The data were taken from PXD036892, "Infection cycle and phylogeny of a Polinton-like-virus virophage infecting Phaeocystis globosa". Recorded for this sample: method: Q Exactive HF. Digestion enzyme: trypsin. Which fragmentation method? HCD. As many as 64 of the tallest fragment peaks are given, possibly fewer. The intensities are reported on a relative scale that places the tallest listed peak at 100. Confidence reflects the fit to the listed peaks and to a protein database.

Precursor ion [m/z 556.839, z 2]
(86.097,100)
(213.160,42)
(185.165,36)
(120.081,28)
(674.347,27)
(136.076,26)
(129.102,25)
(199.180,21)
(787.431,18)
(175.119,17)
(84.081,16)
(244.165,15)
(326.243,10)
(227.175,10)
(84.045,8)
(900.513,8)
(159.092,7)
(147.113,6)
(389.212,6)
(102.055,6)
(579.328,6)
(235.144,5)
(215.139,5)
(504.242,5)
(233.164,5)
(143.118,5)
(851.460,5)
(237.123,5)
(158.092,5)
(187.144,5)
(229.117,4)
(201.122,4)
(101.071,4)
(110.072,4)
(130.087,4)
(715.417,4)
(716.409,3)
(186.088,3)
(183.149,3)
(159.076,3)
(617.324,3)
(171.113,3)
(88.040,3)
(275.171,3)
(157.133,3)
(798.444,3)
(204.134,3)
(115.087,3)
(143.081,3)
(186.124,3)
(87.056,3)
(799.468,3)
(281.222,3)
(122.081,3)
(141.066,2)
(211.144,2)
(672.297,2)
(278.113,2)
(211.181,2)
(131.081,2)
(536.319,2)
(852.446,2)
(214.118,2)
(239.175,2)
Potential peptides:
1. LLVLGLDNAGK (confidence 99%)
Chemical formula: C50H89N13O15
Intensity explained: 46%
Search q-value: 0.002
Marked peaks:
m/z 86.10: immonium L/I
m/z 674.35: y7
m/z 129.10: y1-H2O
m/z 199.18: a2
m/z 787.43: y8
m/z 84.08: immonium K-NH3
m/z 326.24: b3
m/z 227.18: b2
m/z 147.11: y1
m/z 389.21: y4
m/z 504.24: y5
m/z 130.09: y1-NH3
m/z 617.32: y6
m/z 88.04: immonium D
m/z 275.17: y3
m/z 204.13: y2
m/z 186.12: y2-H2O
m/z 87.06: immonium N